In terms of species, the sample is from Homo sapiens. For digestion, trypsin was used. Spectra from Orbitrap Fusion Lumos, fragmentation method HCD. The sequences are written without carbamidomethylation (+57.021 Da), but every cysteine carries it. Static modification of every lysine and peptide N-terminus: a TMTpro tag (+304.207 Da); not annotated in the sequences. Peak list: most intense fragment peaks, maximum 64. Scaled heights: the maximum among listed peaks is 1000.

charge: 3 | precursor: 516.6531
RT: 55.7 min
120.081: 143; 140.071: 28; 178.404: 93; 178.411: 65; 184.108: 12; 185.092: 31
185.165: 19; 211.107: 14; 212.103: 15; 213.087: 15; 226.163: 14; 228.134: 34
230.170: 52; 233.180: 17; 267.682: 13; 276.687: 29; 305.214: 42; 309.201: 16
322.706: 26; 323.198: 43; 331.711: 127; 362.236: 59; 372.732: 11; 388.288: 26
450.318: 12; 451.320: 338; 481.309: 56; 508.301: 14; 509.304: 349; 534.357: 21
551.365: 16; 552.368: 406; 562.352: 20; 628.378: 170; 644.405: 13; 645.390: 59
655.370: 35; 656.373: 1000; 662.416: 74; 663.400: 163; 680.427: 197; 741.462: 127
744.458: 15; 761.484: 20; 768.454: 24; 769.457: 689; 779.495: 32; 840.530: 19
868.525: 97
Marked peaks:
- y1 +K, 451.320
- y1++, 226.163
- y2 +T, 552.368
- y2++, 276.687
- y3 +Q, 680.427
- y4 +V, 779.495
- b1 +G, 362.236
- b2 +F, 509.304
- b3 +F, 656.373
- b4 +L, 769.457
- b5 +V, 868.525
- y2-H2O, 534.357
- y2-H2O++, 267.682
- y3-H2O, 662.416
- y3-NH3, 663.400
- y3-H2O++, 331.711
- y4-H2O, 761.484
- a2, 481.309
- a3, 628.378
- a4, 741.462
- a5, 840.530
- VQ internal, 228.134
- immonium F, 120.081
- intact tag, 305.214
Interpretation: GFFLVQTK
Estimated confidence: 0.99
Modifications: only the fixed ones
Elemental formula: C62[13C]14H120N12[15N]4O17
Precursor error: +0.4 ppm
Backbone bonds with an ion: 7 of 7
Species: Homo sapiens
Order taken from the database: none